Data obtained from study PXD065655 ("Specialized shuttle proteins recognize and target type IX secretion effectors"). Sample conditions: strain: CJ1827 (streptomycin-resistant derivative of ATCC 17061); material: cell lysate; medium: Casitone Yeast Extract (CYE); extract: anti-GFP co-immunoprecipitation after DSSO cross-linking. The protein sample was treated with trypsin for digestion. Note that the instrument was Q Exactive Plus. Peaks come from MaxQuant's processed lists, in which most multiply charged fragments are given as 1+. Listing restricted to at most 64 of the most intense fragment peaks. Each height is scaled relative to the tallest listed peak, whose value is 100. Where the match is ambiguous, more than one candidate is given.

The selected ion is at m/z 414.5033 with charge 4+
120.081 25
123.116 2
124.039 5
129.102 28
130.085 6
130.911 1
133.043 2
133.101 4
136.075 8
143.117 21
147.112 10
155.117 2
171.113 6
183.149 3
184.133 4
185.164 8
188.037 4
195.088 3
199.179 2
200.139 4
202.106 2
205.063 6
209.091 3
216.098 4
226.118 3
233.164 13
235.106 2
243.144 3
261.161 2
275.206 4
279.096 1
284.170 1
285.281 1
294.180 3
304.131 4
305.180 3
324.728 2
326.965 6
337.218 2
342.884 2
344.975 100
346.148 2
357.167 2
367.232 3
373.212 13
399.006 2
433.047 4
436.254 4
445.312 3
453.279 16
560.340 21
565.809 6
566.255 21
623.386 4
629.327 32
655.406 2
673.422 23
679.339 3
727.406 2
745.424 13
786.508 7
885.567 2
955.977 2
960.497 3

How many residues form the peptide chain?
It has 15 residues.

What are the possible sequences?
NKPILGM[Oxidation]VIIN[Deamidated]GLKK [confident]

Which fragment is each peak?
147.112  y1
275.206  y2
445.312  y4
560.340  y5
673.422  y6
337.218  y6 2+
786.508  y7
885.567  y8
243.144  b2
453.279  b4
623.386  b6
129.102  y1-H2O
130.085  y1-NH3
226.118  b2-NH3
436.254  b4-NH3
304.131  int. GM[Oxidation]V

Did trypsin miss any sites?
It contains 1, located after K14.

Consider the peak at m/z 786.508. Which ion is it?
Ion y7 is the peak at m/z 786.508: the last 7 residues (IINGLKK), charge 1+.

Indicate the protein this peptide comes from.
DUF2147 domain-containing protein (BKM63_14835, A0A1J7CQ59), residues 75 to 89; the same sequence is also encoded elsewhere (other genes: 1).

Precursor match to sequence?
Calc. m/z 414.5036, error -0.6 ppm.